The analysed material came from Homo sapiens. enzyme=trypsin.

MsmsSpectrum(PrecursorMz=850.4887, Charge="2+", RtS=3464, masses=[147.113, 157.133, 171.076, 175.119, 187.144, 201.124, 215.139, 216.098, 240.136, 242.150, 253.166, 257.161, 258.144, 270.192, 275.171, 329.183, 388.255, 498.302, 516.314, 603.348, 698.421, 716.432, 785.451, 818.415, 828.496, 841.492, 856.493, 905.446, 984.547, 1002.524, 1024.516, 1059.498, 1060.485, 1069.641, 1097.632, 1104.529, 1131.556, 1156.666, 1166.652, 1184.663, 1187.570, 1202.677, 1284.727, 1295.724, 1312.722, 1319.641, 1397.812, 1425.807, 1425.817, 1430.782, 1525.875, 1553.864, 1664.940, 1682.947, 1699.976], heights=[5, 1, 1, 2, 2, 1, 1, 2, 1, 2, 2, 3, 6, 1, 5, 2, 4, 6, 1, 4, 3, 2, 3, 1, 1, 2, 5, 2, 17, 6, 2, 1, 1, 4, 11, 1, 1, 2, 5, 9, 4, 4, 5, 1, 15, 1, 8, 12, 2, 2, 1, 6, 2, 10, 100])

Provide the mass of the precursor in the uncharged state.
The value is 1698.963 Da, the product of (m/z − 1.00728) and 2.

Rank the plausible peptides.
IRIDSLSAQLSQLQK
Match probability: 0.99

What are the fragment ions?
precursor+ 1699.976, b9+ 984.547, b12+ 1312.722, b13+ 1425.807, b10+ 1097.632, b11+ 1184.663, a13+ 1397.812, b4+ 498.302, b14+ 1553.864, y2-NH3+ 258.144, b11-H2O+ 1166.652, y2+ 275.171, b8+ 856.493, y1+ 147.113, a12+ 1284.727, a10+ 1069.641, y3+ 388.255, y5+ 603.348, y11+ 1202.677, b7+ 785.451, y2-H2O+ 257.161, b6+ 698.421, internal QL 242.150, b2-NH3+ 253.166, internal SQ 216.098, y6+ 716.432, internal QLS 329.183, a11+ 1156.666, y13+ 1430.782, a14+ 1525.875, internal SL 201.124, y4+ 516.314, b2+ 270.192, a8+ 828.496

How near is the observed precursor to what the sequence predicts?
The expected m/z is 850.4887, making the error 0.0 ppm.